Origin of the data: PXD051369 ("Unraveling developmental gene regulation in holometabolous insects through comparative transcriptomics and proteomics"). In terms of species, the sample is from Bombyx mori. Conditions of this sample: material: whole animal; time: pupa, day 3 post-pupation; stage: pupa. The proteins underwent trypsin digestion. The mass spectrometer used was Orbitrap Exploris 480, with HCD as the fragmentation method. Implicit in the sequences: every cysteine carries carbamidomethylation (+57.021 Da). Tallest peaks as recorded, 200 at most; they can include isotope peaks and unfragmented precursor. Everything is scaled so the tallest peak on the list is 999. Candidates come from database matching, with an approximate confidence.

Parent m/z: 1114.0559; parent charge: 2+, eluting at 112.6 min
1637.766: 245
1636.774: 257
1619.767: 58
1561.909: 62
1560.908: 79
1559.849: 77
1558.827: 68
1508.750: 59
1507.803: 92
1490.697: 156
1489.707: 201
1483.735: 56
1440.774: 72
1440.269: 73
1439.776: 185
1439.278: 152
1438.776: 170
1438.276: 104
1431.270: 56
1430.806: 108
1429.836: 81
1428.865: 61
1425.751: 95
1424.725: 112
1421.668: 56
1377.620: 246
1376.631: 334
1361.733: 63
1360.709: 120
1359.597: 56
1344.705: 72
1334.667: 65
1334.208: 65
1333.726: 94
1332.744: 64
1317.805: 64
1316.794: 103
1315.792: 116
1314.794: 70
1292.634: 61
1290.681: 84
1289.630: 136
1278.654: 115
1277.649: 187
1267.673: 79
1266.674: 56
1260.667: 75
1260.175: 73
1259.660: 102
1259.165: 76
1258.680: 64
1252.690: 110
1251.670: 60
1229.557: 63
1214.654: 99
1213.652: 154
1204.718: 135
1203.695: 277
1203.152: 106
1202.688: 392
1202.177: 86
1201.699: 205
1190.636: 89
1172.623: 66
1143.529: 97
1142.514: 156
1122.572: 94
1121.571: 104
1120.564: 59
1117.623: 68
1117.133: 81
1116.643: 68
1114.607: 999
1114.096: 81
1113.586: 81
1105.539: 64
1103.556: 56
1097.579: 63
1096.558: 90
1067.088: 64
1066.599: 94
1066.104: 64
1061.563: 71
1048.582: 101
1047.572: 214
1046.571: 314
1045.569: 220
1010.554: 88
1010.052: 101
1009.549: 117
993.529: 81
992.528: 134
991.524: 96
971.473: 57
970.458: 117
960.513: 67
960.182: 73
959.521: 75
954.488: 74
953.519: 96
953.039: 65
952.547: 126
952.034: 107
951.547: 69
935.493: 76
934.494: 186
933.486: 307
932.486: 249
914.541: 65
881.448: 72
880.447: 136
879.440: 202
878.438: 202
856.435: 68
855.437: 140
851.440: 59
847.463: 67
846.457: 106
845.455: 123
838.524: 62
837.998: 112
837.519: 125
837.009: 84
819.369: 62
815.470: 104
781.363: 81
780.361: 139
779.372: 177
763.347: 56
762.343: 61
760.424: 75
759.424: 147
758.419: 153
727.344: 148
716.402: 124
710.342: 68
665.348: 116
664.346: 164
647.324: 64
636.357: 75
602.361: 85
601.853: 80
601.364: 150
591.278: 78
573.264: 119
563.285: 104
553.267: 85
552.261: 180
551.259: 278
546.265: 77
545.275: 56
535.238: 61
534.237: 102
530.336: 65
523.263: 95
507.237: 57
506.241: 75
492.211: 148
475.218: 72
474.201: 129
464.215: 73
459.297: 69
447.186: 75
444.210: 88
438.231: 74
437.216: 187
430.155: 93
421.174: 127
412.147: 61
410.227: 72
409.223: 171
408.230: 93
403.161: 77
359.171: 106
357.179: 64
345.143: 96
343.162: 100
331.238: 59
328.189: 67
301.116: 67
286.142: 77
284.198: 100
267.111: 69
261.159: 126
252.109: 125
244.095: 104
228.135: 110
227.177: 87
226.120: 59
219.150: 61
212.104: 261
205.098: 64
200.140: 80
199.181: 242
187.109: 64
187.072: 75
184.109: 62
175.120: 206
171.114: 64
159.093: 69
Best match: LIGADADFFSEM[Oxidation]VVDAAQAIK (0.90)
Chemical formula: C99H155N23O33S | Theoretical neutral mass: 2226.0878 Da | Organism: Bombyx mori | Precursor neutral mass: 2226.097 Da | Stretches of unproven order: A4-F8, A19-K21
Annotation:
199.18  a2+
227.18  b2+
284.20  b3+
331.24  y3+
459.30  y4+
530.34  y5+
601.36  y6+
716.40  y7+
815.47  y8+
914.54  y9+
1061.56  y10+
1105.54  precursor-NH3++
1172.62  y11-H2O+
1190.64  y11+
1213.65  y12-CH4SO+
1214.65  y12-CH4SO+ M+1
1277.65  y12+
1278.65  y12+ M+1
1424.73  y13+